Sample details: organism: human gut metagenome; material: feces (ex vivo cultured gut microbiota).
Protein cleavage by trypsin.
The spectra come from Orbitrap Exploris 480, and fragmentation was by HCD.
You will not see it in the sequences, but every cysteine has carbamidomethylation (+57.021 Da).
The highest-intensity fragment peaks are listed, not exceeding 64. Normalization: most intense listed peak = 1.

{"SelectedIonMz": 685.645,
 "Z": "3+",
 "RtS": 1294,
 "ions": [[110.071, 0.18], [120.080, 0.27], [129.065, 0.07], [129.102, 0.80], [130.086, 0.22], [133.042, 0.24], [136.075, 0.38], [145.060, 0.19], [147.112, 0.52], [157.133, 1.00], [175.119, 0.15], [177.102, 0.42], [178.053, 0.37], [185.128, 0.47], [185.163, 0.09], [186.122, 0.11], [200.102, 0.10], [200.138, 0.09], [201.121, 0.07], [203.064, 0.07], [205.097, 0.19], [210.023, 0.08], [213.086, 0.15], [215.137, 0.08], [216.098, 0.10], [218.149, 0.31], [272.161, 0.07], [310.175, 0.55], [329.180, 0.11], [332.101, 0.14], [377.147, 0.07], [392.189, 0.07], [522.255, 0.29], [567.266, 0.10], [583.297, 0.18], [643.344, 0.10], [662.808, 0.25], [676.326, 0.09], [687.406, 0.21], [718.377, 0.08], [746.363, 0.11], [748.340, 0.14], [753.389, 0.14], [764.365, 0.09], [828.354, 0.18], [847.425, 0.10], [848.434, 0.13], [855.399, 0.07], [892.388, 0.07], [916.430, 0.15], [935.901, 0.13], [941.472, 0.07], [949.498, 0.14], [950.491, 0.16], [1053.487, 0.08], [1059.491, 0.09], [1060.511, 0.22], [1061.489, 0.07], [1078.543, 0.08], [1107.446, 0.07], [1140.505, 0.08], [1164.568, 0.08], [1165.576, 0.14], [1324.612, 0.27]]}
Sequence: ALSGACGNPSSHYSVGYEAK (0.99)
PTMs: only the fixed ones
Elemental formula: C87H131N25O31S
Calculated monoisotopic mass: 2053.9164 Da
Bonds covered: 9 of 19
Precursor neutral mass: 2053.913 Da
Order taken from the database: A1-L2, A5-C6, G7-N8, P9-S11, Y13-E18
Explained peaks: Imm-H (110.071), GA internal (129.065), y1-H2O (129.102), y1-NH3 (130.086), Imm-C(cam) (133.042), Imm-Y (136.075), SG internal (145.060), y1 (147.112), a2 (157.133), b2 (185.128), y2-H2O (200.138), y2-NH3 (201.121), SGA internal (216.098), y2 (218.149), b3 (272.161), b4 (329.180), CGN internal (332.101), y12^2+ (662.808), y14^2+ (748.340), y17^2+ (892.388), y8 (916.430), y18^2+ (935.901), y9 (1053.487), y12 (1324.612)